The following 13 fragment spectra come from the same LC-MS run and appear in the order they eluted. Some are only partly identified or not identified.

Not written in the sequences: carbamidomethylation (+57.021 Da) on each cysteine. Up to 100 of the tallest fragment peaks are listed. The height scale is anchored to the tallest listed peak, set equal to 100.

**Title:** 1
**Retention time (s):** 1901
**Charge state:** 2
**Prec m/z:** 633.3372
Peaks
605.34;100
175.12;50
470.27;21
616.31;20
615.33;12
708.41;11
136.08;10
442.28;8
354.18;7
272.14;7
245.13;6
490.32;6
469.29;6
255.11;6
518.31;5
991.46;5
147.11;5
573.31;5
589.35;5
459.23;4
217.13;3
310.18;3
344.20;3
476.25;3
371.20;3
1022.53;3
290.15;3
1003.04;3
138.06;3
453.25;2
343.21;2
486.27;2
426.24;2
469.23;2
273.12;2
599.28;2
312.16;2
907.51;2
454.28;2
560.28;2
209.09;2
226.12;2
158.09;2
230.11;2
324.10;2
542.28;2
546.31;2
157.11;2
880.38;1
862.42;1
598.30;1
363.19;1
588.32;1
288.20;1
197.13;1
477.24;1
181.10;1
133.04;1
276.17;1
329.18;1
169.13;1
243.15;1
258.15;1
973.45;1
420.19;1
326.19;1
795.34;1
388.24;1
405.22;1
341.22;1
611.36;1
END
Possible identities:
1. NKDAQPPPEIR via the M+1 peak - 0.98
PTMs: none | Calculated monoisotopic mass: 1263.6571 Da | Bond coverage: 6 of 10
Explained peaks: 175.12 is y1 | 288.20 is y2 | 611.36 is y5 | 708.41 is y6 | 907.51 is y8 | 1022.53 is y9 | 243.15 is b2 | 157.11 is y1-H2O | 158.09 is y1-NH3 | 226.12 is b2-NH3

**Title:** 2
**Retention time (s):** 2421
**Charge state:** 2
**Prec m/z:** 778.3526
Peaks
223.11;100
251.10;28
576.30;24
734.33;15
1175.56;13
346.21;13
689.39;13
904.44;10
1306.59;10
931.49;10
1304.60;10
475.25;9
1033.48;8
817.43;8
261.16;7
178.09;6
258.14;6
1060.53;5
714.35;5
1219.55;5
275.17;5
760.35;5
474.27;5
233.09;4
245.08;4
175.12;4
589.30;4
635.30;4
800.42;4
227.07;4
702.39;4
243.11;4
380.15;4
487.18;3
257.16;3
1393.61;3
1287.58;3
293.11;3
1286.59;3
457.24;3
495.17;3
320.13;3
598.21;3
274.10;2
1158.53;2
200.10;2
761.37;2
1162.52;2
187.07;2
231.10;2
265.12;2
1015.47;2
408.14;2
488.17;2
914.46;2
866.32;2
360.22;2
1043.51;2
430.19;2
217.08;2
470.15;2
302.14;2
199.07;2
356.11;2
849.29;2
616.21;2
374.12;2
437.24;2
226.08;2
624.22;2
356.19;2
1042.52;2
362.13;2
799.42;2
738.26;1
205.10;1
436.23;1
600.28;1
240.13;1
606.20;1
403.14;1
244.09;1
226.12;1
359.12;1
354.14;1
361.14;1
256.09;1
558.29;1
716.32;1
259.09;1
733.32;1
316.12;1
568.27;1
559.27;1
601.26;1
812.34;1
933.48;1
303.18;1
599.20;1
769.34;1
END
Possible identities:
1. SYEDENQITEAQK via the M+1 peak - 0.99
PTMs: none | Calculated monoisotopic mass: 1553.6845 Da | Bond coverage: 11 of 12
Explained peaks: 275.17 is y2 | 346.21 is y3 | 475.25 is y4 | 576.30 is y5 | 689.39 is y6 | 931.49 is y8 | 1060.53 is y9 | 1175.56 is y10 | 1304.60 is y11 | 734.33 is y12++ | 251.10 is b2 | 380.15 is b3 | 495.17 is b4 | 624.22 is b5 | 738.26 is b6 | 866.32 is b7 | 257.16 is y2-H2O | 258.14 is y2-NH3 | 457.24 is y4-H2O | 558.29 is y5-H2O | 559.27 is y5-NH3 | 800.42 is y7-NH3 | 914.46 is y8-NH3 | 1042.52 is y9-H2O | 1043.51 is y9-NH3 | 1158.53 is y10-NH3 | 1286.59 is y11-H2O | 1287.58 is y11-NH3 | 233.09 is b2-H2O | 362.13 is b3-H2O | 606.20 is b5-H2O | 849.29 is b7-NH3 | 223.11 is a2 | 769.34 is precursor-NH3++ | 200.10 is internal AQ | 217.08 is internal ED-CO | 226.08 is internal EN-H2O | 227.07 is internal ED-H2O | 231.10 is internal TE | 243.11 is internal NQ | 244.09 is internal EN | 245.08 is internal ED | 265.12 is internal YE-CO | 293.11 is internal YE | 356.11 is internal EDE-H2O | 356.19 is internal NQI | 359.12 is internal DEN | 374.12 is internal EDE | 408.14 is internal YED | 430.19 is internal TEAQ | 487.18 is internal DENQ

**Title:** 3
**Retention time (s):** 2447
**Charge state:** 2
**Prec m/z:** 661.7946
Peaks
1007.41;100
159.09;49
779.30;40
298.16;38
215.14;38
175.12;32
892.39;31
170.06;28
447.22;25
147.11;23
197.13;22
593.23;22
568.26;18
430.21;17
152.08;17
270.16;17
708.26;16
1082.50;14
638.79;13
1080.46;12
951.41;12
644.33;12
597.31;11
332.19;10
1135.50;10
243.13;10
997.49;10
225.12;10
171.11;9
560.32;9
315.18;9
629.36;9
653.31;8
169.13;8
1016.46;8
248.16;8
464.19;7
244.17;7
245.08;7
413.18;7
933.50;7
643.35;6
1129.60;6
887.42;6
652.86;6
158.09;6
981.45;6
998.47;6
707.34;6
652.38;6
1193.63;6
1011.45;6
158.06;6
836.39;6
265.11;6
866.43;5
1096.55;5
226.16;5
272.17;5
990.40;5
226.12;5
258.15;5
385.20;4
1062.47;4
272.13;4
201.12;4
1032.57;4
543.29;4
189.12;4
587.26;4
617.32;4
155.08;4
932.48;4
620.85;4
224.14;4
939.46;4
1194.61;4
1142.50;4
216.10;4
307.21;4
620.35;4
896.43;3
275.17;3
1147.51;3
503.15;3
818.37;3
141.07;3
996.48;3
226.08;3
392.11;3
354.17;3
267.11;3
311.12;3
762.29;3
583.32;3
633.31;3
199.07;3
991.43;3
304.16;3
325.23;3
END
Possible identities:
1. WKDIADECER via the M+1 peak - 0.90
PTMs: only the fixed ones | Calculated monoisotopic mass: 1320.5769 Da | Bond coverage: 9 of 9
Explained peaks: 175.12 is y1 | 304.16 is y2 | 464.19 is y3 | 593.23 is y4 | 708.26 is y5 | 779.30 is y6 | 892.39 is y7 | 1007.41 is y8 | 1135.50 is y9 | 568.26 is y9++ | 315.18 is b2 | 430.21 is b3 | 543.29 is b4 | 158.09 is y1-NH3 | 990.40 is y8-NH3 | 298.16 is b2-NH3 | 413.18 is b3-NH3 | 245.08 is internal DE | 159.09 is imm W

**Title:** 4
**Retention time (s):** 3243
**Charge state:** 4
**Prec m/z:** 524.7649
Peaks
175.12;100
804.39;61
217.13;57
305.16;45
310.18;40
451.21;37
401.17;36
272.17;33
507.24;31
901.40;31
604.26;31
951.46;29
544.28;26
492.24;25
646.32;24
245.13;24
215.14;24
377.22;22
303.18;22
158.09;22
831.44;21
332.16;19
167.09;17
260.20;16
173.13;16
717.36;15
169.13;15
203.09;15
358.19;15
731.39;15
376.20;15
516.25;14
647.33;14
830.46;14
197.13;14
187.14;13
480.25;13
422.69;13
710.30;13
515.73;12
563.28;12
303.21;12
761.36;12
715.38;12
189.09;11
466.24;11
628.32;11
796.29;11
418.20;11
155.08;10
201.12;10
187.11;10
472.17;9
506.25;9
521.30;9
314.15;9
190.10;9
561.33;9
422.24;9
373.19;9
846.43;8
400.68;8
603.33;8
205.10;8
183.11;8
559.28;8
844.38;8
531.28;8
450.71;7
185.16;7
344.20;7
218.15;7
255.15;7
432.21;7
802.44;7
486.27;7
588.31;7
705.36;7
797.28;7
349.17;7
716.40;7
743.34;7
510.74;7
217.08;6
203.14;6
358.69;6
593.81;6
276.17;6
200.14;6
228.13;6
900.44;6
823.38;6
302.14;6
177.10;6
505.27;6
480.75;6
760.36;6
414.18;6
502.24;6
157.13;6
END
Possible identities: unidentified

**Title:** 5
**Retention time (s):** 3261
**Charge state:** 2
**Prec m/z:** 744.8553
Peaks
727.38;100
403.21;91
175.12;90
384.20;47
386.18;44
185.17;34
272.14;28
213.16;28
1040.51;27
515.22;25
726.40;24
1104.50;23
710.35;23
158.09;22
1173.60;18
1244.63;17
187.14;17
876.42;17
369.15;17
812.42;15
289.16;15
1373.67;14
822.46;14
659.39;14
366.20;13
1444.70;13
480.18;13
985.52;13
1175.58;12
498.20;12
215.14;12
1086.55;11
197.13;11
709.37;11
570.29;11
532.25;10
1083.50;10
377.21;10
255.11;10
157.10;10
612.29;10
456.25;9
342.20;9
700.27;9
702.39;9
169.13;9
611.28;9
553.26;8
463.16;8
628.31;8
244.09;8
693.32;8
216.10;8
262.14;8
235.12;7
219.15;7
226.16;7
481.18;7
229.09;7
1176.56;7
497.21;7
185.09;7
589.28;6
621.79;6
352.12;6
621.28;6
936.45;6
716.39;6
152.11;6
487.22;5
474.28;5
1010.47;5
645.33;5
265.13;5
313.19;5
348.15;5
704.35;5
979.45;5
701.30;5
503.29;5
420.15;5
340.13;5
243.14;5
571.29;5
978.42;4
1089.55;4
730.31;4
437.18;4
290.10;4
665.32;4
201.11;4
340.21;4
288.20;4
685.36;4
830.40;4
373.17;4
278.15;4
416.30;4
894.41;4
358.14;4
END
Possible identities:
1. FVHPMPM[Oxidation]ELQDK via the M+1 peak - 0.45
2. something unlisted - 0.55
Explained peaks: 262.14 is y2 | 503.29 is y4 | 876.42 is y7 | 1104.50 is y9 | 621.28 is y10++ | 384.20 is b3 | 612.29 is b5 | 373.17 is y3-NH3 | 812.42 is y7-CH4SO | 1040.51 is y9-CH4SO | 589.28 is y10-CH4SO++ | 366.20 is b3-H2O | 219.15 is a2 | 621.79 is y10++ isotope

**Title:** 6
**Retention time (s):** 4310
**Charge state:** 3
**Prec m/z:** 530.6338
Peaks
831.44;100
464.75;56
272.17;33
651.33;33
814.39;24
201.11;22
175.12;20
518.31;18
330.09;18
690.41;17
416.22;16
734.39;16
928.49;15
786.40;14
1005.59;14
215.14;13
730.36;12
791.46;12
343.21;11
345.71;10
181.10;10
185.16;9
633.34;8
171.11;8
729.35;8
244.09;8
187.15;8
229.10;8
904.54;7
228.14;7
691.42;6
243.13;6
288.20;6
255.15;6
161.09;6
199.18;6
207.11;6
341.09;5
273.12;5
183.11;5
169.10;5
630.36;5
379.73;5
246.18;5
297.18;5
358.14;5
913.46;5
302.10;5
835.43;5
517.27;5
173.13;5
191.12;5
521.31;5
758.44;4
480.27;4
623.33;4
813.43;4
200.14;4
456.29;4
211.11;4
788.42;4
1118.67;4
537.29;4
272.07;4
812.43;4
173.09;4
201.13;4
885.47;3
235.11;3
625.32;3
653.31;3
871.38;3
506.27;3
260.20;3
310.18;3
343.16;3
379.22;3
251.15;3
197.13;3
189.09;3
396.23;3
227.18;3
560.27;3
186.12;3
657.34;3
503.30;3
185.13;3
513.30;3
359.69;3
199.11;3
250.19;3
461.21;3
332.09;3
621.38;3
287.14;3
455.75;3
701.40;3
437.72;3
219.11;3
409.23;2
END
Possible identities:
1. INDQITITPHIPAR via the M+1 peak - 0.95
PTMs: none | Calculated monoisotopic mass: 1587.8733 Da | Bond coverage: 11 of 13
Explained peaks: 175.12 is y1 | 343.21 is y3 | 456.29 is y4 | 297.18 is y5++ | 690.41 is y6 | 345.71 is y6++ | 791.46 is y7 | 396.23 is y7++ | 904.54 is y8 | 1005.59 is y9 | 503.30 is y9++ | 1118.67 is y10 | 228.14 is b2 | 343.16 is b3 | 211.11 is b2-NH3 | 200.14 is a2

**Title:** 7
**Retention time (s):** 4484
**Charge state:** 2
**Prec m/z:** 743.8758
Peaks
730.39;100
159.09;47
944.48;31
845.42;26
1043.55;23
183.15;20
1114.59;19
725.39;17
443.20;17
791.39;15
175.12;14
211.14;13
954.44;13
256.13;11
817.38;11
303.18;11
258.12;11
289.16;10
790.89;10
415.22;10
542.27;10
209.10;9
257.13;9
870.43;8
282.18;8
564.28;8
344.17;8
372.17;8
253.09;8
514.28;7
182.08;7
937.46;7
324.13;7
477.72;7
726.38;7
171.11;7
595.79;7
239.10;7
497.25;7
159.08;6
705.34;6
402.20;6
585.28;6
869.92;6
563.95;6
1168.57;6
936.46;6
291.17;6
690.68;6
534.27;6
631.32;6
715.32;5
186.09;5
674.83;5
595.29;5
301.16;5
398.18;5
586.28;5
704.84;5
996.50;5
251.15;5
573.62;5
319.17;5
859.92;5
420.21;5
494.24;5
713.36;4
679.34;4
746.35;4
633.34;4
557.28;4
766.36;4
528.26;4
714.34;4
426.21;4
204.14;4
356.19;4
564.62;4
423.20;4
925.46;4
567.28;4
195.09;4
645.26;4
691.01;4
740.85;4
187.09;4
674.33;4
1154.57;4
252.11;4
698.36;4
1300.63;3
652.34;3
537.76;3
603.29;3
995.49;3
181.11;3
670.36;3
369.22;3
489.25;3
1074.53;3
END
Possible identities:
1. GGAWAVVDPSVNSAR via the M+1 peak - 0.99
PTMs: none | Calculated monoisotopic mass: 1484.7372 Da | Bond coverage: 8 of 14
Explained peaks: 175.12 is y1 | 633.34 is y6 | 730.39 is y7 | 845.42 is y8 | 944.48 is y9 | 1043.55 is y10 | 1114.59 is y11 | 186.09 is b3 | 372.17 is b4 | 443.20 is b5 | 542.27 is b6 | 713.36 is y7-NH3 | 344.17 is a4 | 514.28 is a6 | 159.09 is imm W

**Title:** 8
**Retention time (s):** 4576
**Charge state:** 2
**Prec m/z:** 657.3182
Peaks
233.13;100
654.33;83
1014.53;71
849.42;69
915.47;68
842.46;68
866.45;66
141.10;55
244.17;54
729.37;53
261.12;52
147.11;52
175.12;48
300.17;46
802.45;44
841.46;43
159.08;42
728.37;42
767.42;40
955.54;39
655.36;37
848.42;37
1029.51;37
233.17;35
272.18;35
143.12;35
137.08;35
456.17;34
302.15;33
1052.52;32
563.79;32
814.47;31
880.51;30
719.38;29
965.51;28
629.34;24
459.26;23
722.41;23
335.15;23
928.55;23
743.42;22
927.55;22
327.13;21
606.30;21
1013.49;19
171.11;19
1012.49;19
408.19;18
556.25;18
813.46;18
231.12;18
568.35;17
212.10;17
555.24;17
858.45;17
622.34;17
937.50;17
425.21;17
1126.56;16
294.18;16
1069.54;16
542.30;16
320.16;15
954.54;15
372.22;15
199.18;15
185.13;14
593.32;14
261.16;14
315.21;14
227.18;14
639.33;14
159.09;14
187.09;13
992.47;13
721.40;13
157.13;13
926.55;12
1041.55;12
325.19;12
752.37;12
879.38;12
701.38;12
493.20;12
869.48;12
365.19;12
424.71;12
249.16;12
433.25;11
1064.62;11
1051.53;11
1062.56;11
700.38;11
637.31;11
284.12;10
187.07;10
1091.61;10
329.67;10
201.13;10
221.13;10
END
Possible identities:
1. DAPYFLM[Oxidation]SGPAK via the M+1 peak - 0.99
PTMs: oxidation on M7 | Calculated monoisotopic mass: 1311.6169 Da | Bond coverage: 9 of 11
Explained peaks: 147.11 is y1 | 315.21 is y3 | 372.22 is y4 | 459.26 is y5 | 606.30 is y6 | 719.38 is y7 | 866.45 is y8 | 1029.51 is y9 | 1126.56 is y10 | 563.79 is y10++ | 187.07 is b2 | 284.12 is b3 | 201.13 is y2-NH3 | 542.30 is y6-CH4SO | 802.45 is y8-CH4SO | 849.42 is y8-NH3 | 425.21 is y8-NH3++ | 965.51 is y9-CH4SO | 1012.49 is y9-NH3 | 1062.56 is y10-CH4SO | 159.08 is a2 | 408.19 is internal PYF | 1013.49 is y9-NH3 isotope

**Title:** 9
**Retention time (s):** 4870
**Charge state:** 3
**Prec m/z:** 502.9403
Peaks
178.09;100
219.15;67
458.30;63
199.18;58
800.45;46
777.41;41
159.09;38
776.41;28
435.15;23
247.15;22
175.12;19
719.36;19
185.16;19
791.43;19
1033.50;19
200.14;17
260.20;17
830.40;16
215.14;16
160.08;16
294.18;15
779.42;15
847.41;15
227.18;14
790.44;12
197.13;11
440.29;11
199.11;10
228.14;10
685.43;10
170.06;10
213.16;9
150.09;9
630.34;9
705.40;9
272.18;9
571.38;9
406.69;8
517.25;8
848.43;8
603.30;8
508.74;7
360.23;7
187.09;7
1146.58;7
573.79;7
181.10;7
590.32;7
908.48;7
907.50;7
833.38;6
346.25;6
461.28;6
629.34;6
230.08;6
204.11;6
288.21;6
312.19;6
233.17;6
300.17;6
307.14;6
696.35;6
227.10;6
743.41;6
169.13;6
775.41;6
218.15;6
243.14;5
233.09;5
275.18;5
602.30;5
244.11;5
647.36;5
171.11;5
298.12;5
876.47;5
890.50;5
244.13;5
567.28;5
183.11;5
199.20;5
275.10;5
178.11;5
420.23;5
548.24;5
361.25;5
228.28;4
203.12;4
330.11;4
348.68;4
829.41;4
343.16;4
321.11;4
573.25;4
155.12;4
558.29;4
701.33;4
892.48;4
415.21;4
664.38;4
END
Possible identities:
1. FVILWQEEDKAK via the M+1 peak - 0.99
PTMs: none | Calculated monoisotopic mass: 1504.7926 Da | Bond coverage: 9 of 11
Explained peaks: 218.15 is y2 | 346.25 is y3 | 461.28 is y4 | 590.32 is y5 | 719.36 is y6 | 847.41 is y7 | 1033.50 is y8 | 517.25 is y8++ | 1146.58 is y9 | 573.79 is y9++ | 630.34 is y10++ | 247.15 is b2 | 360.23 is b3 | 200.14 is y2-H2O | 829.41 is y7-H2O | 830.40 is y7-NH3 | 415.21 is y7-H2O++ | 508.74 is y8-NH3++ | 219.15 is a2 | 159.09 is imm W

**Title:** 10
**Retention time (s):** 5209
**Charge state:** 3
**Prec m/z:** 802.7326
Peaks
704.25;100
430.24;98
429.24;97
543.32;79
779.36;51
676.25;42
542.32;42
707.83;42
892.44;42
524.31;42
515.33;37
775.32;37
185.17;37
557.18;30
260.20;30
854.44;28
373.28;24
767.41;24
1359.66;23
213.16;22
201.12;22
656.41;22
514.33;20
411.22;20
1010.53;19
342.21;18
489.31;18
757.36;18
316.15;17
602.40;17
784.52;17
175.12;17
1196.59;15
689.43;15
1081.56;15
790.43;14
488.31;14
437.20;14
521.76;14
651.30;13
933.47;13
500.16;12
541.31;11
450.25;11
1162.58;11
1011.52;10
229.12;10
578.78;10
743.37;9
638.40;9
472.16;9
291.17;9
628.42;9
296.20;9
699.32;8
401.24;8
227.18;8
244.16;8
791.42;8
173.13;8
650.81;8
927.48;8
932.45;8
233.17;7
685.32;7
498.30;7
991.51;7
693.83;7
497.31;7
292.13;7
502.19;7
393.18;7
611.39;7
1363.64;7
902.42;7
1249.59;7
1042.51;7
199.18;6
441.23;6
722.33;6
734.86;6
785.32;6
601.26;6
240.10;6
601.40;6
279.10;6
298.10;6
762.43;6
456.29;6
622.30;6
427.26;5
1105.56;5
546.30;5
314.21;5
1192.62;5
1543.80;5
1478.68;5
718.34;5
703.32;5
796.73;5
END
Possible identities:
1. IFREPFHDNSGNVIGAVDMMR via the M+1 peak - 0.90
PTMs: none | Calculated monoisotopic mass: 2404.1416 Da | Bond coverage: 14 of 20
Explained peaks: 175.12 is y1 | 437.20 is y3 | 651.30 is y5 | 722.33 is y6 | 779.36 is y7 | 892.44 is y8 | 991.51 is y9 | 1105.56 is y10 | 1162.58 is y11 | 1249.59 is y12 | 1363.64 is y13 | 1478.68 is y14 | 546.30 is b4 | 790.43 is b6 | 927.48 is b7 | 1042.51 is b8 | 521.76 is b8++ | 578.78 is b9++ | 622.30 is b10++ | 650.81 is b11++ | 707.83 is b12++ | 757.36 is b13++ | 699.32 is b12-NH3++ | 233.17 is a2 | 762.43 is a6 | 796.73 is precursor-NH3+++

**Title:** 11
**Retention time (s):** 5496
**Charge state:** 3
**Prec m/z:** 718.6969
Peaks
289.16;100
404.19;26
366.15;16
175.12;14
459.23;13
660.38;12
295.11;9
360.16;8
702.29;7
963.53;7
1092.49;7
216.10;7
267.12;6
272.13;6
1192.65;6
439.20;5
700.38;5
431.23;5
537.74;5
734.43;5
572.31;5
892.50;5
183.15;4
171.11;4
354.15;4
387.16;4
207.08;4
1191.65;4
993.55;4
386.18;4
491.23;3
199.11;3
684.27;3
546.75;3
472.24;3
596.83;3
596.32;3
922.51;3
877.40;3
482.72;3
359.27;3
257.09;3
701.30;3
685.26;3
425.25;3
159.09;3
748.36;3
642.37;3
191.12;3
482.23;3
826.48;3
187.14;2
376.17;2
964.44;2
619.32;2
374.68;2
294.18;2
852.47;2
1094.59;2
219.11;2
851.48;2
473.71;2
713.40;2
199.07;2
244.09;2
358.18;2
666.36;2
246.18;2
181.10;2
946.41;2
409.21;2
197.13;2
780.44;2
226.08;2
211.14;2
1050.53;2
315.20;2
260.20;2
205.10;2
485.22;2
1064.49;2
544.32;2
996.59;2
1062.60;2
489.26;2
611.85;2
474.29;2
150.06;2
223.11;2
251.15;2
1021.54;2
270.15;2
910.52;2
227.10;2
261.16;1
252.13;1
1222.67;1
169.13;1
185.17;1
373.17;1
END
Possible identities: unassigned

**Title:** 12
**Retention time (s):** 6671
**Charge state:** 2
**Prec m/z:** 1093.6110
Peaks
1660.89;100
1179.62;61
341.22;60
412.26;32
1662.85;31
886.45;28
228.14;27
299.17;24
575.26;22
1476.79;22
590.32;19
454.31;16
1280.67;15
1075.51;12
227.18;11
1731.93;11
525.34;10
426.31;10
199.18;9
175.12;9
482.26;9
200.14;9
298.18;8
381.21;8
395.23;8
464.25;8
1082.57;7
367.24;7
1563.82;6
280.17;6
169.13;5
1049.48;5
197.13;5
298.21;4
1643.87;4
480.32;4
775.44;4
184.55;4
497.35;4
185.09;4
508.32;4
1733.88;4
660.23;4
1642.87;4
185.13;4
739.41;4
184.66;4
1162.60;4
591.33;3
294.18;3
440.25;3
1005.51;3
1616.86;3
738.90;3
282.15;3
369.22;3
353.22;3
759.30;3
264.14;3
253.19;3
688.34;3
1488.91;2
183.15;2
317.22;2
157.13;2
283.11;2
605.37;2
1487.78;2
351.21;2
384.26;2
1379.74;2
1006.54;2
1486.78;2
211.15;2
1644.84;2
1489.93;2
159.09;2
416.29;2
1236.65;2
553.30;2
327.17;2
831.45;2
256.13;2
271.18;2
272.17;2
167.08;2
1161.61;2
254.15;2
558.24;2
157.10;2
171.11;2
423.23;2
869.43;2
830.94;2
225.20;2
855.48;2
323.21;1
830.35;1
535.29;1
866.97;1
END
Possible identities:
1. IINLAPSPVTPPVPTLPGMDR via the M+1 peak - 0.99
PTMs: none | Calculated monoisotopic mass: 2184.1977 Da | Bond coverage: 14 of 20
Explained peaks: 175.12 is y1 | 575.26 is y5 | 688.34 is y6 | 886.45 is y8 | 1082.57 is y10 | 1179.62 is y11 | 590.32 is y11++ | 1280.67 is y12 | 1379.74 is y13 | 1476.79 is y14 | 738.90 is y14++ | 1563.82 is y15 | 1660.89 is y16 | 830.94 is y16++ | 1731.93 is y17 | 227.18 is b2 | 341.22 is b3 | 454.31 is b4 | 525.34 is b5 | 558.24 is y5-NH3 | 869.43 is y8-NH3 | 1161.61 is y11-H2O | 1162.60 is y11-NH3 | 1642.87 is y16-H2O | 323.21 is b3-H2O | 508.32 is b5-NH3 | 605.37 is b6-NH3 | 199.18 is a2 | 426.31 is a4 | 497.35 is a5 | 157.10 is internal PS-CO | 157.13 is internal LA-CO | 167.08 is internal PS-H2O | 169.13 is internal PV-CO | 183.15 is internal LP-CO | 185.09 is internal PS | 185.13 is internal LA | 197.13 is internal PV | 200.14 is internal IN-CO | 211.15 is internal LP | 228.14 is internal IN | 256.13 is internal APS | 264.14 is internal PSP-H2O | 280.17 is internal PVT-H2O | 282.15 is internal PSP | 294.18 is internal PPV | 298.18 is internal PVT | 299.17 is internal NLA | 369.22 is internal LAPS | 381.21 is internal PSPV | 395.23 is internal PVTP | 412.26 is internal INLA | 482.26 is internal PSPVT | 739.41 is y14++ isotope | 1643.87 is y16-H2O isotope

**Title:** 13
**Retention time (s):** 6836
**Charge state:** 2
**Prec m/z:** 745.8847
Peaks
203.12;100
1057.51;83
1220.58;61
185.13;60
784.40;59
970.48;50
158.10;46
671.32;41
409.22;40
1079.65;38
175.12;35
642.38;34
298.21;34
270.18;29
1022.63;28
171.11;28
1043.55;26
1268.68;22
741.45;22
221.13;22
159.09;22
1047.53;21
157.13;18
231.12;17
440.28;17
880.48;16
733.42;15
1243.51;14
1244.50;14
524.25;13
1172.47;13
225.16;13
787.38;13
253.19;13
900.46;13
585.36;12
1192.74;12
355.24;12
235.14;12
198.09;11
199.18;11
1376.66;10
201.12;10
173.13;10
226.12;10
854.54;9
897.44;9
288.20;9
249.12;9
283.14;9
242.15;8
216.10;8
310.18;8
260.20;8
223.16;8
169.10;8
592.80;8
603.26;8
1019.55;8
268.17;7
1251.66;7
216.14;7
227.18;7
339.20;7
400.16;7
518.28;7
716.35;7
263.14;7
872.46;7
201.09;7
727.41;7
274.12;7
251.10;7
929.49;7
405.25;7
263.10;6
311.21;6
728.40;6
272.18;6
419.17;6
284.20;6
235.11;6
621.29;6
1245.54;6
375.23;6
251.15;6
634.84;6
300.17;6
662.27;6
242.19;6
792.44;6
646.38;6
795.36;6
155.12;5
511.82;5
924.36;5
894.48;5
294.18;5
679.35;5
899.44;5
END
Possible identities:
1. LGVYSWLFDAYR via the M+1 peak - 0.90
PTMs: none | Calculated monoisotopic mass: 1488.7402 Da | Bond coverage: 10 of 11
Explained peaks: 175.12 is y1 | 409.22 is y3 | 524.25 is y4 | 671.32 is y5 | 784.40 is y6 | 970.48 is y7 | 1057.51 is y8 | 1220.58 is y9 | 1376.66 is y11 | 171.11 is b2 | 270.18 is b3 | 242.19 is a3 | 159.09 is imm W

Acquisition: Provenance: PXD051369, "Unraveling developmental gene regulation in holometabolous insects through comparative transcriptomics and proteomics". This one is from Bombyx mori. Sample conditions: material: whole animal; time: pupa, day 3 post-pupation; stage: pupa. The digest was prepared with trypsin. MS/MS on Orbitrap Exploris 480, fragmentation by HCD.